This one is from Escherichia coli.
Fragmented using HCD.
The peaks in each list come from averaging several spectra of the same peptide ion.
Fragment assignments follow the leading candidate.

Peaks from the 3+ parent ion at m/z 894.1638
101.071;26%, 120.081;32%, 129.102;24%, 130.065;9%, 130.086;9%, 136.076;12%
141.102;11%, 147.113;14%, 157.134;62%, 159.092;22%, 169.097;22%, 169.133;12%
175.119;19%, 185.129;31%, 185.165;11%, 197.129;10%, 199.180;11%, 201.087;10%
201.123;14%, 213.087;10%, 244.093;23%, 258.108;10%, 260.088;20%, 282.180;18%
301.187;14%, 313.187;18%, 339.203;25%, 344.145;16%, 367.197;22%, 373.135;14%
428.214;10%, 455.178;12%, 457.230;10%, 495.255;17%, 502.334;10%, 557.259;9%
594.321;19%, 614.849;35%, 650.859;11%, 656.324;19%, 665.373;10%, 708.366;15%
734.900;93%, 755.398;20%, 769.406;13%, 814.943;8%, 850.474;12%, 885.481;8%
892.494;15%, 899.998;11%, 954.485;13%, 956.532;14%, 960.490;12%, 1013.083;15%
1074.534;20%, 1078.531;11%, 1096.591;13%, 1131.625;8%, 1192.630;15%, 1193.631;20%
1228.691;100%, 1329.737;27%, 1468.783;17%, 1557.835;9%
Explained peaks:
- y1, 147.113
- y4, 502.334
- y11, 1228.691
- y11^2, 614.849
- y12, 1329.737
- y12^2, 665.373
- y14, 1557.835
- y15^2, 814.943
- y17^2, 899.998
- y18^2, 956.532
- y19^2, 1013.083
- b2, 185.129
- b3, 313.187
- b4, 428.214
- b5, 557.259
- b6, 656.324
- b7, 769.406
- y1-18, 129.102
- y1-17, 130.086
- a2, 157.134
- internal AAD, 258.108
- internal DEV, 344.145
- internal QDE, 373.135
- internal DEVI, 457.230
- imm. Q, 101.071
Sequence: AIQDEVILVAADLTPSETAQLNLKK
Assignment confidence: 0.99
PTMs: none
Formula: C118H202N30O40
Calculated monoisotopic mass: 2679.4695 Da
Matched intensity: 44%
Source protein: Phosphoenolpyruvate-protein phosphotransferase (ptsI, P08839)
Location: 151-175
Residues whose order the peaks leave open: A1-I2, V9-A10, D12-L13, P15-L21, N22-K24